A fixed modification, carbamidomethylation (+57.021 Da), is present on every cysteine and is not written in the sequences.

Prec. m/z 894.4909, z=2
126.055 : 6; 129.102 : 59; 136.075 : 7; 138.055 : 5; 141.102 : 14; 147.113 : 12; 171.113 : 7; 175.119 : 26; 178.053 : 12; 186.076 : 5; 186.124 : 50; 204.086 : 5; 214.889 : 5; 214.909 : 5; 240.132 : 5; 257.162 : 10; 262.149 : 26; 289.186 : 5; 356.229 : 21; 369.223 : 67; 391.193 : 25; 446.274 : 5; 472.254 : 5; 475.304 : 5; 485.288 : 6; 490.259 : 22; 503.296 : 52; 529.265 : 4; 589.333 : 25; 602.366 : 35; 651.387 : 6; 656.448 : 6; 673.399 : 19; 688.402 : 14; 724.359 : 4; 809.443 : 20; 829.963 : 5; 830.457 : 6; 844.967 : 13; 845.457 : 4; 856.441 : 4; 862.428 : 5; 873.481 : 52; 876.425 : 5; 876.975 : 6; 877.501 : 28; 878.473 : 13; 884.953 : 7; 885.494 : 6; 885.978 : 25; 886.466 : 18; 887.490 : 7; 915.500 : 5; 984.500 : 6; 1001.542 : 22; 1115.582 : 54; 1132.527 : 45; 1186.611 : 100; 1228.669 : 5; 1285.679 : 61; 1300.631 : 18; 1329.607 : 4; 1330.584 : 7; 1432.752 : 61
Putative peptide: VAGKFVANQGQVVVESR, firm, 99%
Chemical formula: C78H130N24O24; Calculated mass: 1786.9690 Da; Cleavages seen: 14 of 16; Species: Nasonia vitripennis; Order taken from the database: G3-K4, G10-Q11
Explained peaks: y1+ = 175.119; y2+ = 262.149; y3+ = 391.193; y4+ = 490.259; y5+ = 589.333; y6+ = 688.402; y8+ = 873.481; y9+ = 1001.542; y10+ = 1115.582; y11+ = 1186.611; y12+ = 1285.679; y13+ = 1432.752; y15++ = 809.443; y16++ = 844.967; b2+ = 171.113; b4+ = 356.229; b5+ = 503.296; b6+ = 602.366; b7+ = 673.399; b9+ = 915.500; y4-H2O+ = 472.254; y8-NH3+ = 856.441; y9-NH3+ = 984.500; b5-H2O+ = 485.288; a5+ = 475.304; p-H2O++ = 885.494; p-NH3++ = 885.978; int(GK) = 186.124; int(AGK) = 257.162; int(KFVA) = 446.274

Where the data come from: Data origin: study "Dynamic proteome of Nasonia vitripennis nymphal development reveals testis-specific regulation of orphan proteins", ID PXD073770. Species of origin: Nasonia vitripennis. The peptides come from proteins digested with trypsin. The instrument in this experiment was Q Exactive HF.